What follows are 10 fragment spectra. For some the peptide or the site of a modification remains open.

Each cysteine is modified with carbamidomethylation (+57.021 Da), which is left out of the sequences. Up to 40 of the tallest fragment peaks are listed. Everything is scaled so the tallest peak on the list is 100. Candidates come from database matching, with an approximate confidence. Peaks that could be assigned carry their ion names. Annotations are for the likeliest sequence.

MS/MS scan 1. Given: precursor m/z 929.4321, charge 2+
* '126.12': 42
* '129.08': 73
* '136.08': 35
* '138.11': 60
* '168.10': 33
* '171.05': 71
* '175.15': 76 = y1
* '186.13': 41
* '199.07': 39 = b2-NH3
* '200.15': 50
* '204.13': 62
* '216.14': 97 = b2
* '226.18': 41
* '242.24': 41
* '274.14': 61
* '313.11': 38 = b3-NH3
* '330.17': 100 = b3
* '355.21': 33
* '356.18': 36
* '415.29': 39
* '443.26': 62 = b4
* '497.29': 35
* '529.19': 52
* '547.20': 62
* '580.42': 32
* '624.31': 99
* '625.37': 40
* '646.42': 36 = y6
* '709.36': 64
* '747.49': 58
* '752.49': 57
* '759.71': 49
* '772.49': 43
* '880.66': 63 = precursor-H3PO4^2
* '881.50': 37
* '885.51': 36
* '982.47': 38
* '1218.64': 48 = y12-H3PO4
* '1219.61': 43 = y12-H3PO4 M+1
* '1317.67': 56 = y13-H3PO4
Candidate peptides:
- SQNIVTDS[+79.9663]SSLSAEAIR (confidence 0.45)
- SQNIVTDSS[+79.9663]SLSAEAIR (confidence 0.25)
- SQNIVTDSSS[+79.9663]LSAEAIR (confidence 0.20)
Taxon: Homo sapiens

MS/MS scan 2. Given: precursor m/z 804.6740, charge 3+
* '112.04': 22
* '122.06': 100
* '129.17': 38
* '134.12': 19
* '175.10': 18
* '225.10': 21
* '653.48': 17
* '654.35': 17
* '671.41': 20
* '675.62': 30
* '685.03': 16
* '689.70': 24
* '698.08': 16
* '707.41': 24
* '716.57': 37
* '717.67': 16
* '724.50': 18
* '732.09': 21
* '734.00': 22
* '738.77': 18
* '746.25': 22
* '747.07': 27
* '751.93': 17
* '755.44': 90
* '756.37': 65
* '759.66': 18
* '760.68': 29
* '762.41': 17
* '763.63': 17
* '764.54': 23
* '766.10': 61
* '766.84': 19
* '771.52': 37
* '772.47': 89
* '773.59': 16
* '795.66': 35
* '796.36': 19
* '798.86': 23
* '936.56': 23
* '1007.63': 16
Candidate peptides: unidentified

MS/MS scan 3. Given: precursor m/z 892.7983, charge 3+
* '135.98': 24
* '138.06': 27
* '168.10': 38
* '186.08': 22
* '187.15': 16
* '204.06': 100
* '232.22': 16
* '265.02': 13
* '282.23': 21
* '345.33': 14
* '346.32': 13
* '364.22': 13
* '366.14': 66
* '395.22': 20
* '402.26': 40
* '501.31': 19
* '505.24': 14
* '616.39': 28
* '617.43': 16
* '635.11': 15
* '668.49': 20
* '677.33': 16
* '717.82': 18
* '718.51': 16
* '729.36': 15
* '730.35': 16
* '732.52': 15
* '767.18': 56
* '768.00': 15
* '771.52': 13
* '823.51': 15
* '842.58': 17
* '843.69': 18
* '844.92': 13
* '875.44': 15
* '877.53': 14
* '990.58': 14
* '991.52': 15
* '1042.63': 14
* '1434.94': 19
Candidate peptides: no reliable match

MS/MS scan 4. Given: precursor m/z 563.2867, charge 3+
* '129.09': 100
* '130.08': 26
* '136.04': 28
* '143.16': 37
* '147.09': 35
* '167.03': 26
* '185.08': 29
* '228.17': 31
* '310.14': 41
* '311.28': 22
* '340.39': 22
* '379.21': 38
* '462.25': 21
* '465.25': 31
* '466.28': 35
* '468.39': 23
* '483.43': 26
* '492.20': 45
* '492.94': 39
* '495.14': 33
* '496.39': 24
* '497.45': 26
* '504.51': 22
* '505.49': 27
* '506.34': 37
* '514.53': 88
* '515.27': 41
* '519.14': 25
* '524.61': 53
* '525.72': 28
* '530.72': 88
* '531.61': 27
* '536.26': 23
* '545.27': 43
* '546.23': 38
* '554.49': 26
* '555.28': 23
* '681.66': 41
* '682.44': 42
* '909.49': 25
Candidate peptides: no confident match

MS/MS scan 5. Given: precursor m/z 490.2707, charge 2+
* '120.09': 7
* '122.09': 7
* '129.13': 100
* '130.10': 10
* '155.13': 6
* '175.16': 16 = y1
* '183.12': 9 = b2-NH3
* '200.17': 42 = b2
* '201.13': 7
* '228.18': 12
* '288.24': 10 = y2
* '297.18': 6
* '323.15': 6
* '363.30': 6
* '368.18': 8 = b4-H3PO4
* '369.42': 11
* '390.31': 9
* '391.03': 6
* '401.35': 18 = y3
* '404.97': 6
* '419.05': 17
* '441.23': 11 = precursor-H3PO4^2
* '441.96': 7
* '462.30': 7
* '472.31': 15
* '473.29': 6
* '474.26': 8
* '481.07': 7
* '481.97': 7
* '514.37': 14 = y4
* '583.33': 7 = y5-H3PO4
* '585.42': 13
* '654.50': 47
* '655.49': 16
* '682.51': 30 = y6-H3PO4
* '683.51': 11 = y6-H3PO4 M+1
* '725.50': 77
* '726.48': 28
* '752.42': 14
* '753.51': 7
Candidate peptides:
- AQVS[+79.9663]LLIR (confidence 0.99)
PTMs: phosphorylation on S4
Taxon: Homo sapiens
Order taken from the database: A1-Q2, V3-S4

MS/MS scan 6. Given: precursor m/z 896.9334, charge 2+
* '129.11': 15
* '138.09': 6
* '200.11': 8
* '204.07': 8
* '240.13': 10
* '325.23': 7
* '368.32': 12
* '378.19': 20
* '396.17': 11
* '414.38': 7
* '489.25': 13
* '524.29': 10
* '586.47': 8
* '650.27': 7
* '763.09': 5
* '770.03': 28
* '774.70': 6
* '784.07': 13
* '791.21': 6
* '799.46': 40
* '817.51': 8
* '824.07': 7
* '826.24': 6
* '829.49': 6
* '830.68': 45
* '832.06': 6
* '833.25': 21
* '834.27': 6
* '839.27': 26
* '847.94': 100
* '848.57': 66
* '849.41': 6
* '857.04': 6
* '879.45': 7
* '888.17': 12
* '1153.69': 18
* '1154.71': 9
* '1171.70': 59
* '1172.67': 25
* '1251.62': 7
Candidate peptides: unknown

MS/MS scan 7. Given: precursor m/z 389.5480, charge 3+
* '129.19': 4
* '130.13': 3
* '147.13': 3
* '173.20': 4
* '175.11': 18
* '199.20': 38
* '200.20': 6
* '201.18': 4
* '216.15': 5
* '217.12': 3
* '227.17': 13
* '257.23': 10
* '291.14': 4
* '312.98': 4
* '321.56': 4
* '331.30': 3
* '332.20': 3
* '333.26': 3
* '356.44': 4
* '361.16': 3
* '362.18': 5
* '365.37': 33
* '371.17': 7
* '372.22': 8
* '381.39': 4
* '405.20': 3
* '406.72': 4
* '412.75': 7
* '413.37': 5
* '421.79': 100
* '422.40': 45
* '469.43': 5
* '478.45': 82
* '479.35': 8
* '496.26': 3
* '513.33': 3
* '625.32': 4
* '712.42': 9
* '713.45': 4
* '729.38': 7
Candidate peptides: no confident match

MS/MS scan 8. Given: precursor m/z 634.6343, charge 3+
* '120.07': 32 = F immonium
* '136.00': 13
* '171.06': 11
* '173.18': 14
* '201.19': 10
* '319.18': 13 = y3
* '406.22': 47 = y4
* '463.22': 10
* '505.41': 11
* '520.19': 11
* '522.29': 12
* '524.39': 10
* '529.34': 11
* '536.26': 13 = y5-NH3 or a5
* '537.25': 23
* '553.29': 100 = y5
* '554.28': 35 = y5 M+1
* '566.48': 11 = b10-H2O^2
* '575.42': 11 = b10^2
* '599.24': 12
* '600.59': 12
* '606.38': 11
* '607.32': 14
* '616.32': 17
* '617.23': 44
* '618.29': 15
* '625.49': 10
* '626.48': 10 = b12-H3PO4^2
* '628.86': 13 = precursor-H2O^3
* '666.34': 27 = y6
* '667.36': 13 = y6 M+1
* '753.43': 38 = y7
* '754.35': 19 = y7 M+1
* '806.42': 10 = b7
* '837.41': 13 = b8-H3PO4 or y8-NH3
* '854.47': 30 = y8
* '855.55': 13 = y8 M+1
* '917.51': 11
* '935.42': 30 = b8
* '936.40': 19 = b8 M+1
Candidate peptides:
- T[+79.9663]PTSPLEELTSLFSSGR (confidence 0.65)
- TPTS[+79.9663]PLEELTSLFSSGR (confidence 0.30)
Taxon: Homo sapiens

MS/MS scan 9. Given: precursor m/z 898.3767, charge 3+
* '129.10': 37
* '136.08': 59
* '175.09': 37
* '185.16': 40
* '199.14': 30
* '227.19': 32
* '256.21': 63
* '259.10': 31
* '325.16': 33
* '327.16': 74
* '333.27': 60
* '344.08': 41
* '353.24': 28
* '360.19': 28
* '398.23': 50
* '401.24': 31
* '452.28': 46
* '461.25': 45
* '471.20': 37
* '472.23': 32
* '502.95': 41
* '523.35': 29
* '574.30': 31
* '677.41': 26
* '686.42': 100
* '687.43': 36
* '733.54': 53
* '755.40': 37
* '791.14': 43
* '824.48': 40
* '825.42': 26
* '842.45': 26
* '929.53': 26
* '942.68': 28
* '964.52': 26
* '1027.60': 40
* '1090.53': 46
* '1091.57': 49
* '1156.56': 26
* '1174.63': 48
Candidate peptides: no reliable match

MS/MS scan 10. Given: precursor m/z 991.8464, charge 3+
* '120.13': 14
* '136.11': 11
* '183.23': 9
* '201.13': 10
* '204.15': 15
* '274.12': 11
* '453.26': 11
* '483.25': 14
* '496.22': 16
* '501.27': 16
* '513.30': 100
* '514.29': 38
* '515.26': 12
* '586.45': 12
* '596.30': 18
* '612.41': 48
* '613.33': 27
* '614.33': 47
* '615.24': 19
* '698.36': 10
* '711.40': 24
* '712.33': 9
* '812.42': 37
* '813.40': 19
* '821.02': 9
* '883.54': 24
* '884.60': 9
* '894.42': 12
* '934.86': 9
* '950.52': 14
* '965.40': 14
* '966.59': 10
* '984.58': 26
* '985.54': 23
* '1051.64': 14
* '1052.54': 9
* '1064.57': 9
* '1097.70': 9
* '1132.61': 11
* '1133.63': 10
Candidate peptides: no peptide assigned

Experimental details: This one is from Homo sapiens. The peptides were measured on Orbitrap Fusion Lumos. Fragments were measured at unit resolution, so match them within 0.5 m/z.